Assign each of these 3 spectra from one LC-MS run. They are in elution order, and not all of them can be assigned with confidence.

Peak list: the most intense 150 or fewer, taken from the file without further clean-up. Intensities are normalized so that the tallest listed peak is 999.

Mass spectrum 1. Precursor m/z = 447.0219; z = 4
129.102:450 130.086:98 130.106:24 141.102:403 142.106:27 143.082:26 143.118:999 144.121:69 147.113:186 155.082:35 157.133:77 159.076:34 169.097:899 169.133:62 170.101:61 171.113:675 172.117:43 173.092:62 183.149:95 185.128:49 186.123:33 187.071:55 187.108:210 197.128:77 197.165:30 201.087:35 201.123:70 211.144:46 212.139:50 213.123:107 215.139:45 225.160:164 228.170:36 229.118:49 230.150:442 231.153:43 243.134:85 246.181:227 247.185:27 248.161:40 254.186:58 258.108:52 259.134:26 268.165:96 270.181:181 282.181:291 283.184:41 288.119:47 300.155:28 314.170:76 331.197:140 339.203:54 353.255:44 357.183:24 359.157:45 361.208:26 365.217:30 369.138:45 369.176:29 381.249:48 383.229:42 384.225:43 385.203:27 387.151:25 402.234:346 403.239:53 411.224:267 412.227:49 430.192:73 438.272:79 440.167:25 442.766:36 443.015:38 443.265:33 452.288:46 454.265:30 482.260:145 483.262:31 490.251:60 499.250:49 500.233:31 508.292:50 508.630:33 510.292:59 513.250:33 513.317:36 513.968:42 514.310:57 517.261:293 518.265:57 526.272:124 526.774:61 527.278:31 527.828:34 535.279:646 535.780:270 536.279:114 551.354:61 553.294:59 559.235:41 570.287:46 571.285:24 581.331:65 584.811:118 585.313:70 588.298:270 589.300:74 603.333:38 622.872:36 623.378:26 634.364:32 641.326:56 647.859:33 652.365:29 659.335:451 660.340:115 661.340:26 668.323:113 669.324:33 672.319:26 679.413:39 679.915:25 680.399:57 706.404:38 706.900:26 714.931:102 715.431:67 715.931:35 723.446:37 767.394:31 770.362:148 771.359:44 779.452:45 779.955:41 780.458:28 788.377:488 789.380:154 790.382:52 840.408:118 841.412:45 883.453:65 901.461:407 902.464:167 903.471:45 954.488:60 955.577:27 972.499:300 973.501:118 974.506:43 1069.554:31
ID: KVEAIIRPFKLDEVK
Posterior probability: 0.50
Also possible: KVEAIIRPFKLEDVK (prob. 0.40)
Another sequence also explains some of the peaks.
Peak labels for the leading candidate: 129.102 = y1-H2O | 130.086 = y1-NH3 | 130.106 = y1-H2O isotope | 147.113 = y1 | 211.144 = b2-NH3 | 228.170 = b2 | 246.181 = y2 | 247.185 = y2 isotope | 339.203 = b3-H2O | 411.224 = b4-NH3 | 412.227 = b4-NH3 isotope | 442.766 = parent-NH3++++ | 443.015 = parent-NH3++++ isotope | 443.265 = parent-NH3++++ 2nd isotope | 490.251 = y4 | 513.968 = b13+++ | 527.828 = b9++ | 603.333 = y5 | 622.872 = y10++ | 623.378 = y10++ isotope | 679.413 = y11++ | 679.915 = y11++ isotope | 714.931 = y12++ | 715.431 = y12++ isotope | 715.931 = y12++ 2nd isotope | 779.452 = y13++ | 779.955 = y13++ isotope | 780.458 = y13++ 2nd isotope

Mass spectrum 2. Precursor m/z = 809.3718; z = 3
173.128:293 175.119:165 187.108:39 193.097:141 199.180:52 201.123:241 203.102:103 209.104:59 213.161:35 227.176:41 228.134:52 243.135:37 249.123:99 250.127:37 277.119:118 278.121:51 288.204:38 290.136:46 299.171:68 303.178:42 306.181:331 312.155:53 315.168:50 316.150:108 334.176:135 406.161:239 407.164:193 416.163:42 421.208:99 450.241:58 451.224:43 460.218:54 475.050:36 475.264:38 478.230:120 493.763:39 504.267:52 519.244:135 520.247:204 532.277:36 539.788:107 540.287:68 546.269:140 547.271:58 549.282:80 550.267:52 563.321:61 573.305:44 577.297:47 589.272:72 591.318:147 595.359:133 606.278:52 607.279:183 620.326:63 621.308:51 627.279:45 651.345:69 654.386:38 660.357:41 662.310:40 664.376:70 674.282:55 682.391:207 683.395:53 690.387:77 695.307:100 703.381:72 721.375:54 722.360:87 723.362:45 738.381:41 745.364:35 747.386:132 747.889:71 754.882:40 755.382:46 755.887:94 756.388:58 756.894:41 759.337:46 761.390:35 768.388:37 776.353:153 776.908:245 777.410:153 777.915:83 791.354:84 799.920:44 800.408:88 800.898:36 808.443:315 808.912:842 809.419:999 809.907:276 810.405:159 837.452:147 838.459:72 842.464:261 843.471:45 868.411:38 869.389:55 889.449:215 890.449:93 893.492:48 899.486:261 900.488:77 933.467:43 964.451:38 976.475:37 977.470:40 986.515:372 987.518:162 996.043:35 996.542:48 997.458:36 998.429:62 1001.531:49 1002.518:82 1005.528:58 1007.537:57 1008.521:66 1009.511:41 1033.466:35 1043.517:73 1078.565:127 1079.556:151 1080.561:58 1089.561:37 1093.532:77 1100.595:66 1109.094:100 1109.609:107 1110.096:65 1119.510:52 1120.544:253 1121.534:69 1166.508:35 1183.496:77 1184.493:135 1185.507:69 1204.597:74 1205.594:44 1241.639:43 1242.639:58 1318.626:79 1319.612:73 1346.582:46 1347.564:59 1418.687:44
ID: RPDVISP[Oxidation]GGNAYGEEM[Oxidation]TATC[Carbamidomethyl]LR
Posterior probability: 0.35
Also possible: none
Peak labels: 175.119 = y1 | 288.204 = y2 | 450.241 = b4-H2O | 451.224 = b4-NH3 | 549.282 = y4 | 563.321 = b5-H2O | 620.326 = y5 | 651.345 = b6-NH3 | 721.375 = y6 | 868.411 = y7 | 997.458 = y8 | 1009.511 = b10 | 1119.510 = y10-CH4SO | 1166.508 = y10-NH3 | 1183.496 = y10 | 1346.582 = y11

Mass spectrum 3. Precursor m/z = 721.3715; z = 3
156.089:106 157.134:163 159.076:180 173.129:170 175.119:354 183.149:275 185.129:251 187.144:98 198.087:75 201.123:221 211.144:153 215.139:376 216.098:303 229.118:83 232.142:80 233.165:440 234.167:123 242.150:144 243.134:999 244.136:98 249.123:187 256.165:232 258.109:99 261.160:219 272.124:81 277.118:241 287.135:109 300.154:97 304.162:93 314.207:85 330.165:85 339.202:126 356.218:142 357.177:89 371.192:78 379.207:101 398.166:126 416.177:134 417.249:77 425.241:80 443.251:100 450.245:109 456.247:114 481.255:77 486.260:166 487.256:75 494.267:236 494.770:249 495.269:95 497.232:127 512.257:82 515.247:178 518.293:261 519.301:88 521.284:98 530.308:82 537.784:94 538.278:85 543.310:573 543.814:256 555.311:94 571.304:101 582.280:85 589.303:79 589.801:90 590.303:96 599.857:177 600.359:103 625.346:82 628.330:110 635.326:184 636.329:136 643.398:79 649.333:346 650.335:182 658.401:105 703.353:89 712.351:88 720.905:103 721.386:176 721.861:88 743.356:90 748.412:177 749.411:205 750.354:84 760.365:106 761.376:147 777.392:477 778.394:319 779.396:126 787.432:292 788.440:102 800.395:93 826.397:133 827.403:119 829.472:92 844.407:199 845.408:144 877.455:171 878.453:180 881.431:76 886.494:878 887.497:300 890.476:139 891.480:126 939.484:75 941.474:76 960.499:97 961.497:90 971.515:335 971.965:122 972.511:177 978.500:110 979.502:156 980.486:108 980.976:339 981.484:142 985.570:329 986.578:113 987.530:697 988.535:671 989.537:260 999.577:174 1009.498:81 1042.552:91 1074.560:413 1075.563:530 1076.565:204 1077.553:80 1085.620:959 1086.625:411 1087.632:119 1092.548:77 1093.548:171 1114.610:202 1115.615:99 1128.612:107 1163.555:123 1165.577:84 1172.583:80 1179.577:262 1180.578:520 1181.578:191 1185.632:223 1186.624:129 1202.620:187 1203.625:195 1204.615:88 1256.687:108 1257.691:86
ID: SAGAEVLDTLQSPIQMTLER with an M+3 precursor
Posterior probability: 0.85
Also possible: none
Calculated monoisotopic mass: 2158.0940 Da
Peak labels: 159.076 = b2 | 175.119 = y1 | 198.087 = b3-H2O | 216.098 = b3 | 258.109 = GAE internal | 287.135 = b4 | 300.154 = AEV internal | 304.162 = y2 | 330.165 = LDT internal | 339.202 = PIQ internal | 357.177 = GAEV internal | 398.166 = b5-H2O | 416.177 = b5 | 417.249 = y3 | 443.251 = LDTL internal | 494.267 = y8++ | 494.770 = y8++ isotope | 495.269 = y8++ 2nd isotope | 497.232 = b6-H2O | 515.247 = b6 | 518.293 = y4 | 519.301 = y4 isotope | 537.784 = y9++ | 628.330 = b7 | 649.333 = y5 | 650.335 = y5 isotope | 743.356 = b8 | 760.365 = y6-NH3 | 761.376 = y6-NH3 isotope | 777.392 = y6 | 778.394 = y6 isotope | 779.396 = y6 2nd isotope | 826.397 = b9-H2O | 827.403 = b9-H2O isotope | 844.407 = b9 | 845.408 = b9 isotope | 890.476 = y7 | 891.480 = y7 isotope | 939.484 = b10-H2O | 987.530 = y8 | 988.535 = y8 isotope | 989.537 = y8 2nd isotope | 1074.560 = y9 | 1075.563 = y9 isotope | 1076.565 = y9 2nd isotope | 1172.583 = b12 | 1202.620 = y10 | 1203.625 = y10 isotope

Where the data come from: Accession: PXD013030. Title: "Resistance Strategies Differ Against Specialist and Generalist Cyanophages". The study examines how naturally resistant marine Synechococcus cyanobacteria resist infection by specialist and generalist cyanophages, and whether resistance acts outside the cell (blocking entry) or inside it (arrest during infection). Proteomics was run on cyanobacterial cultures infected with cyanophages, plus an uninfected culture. Proteolysis: trypsin. The spectra come from Q Exactive, and fragmentation was by HCD.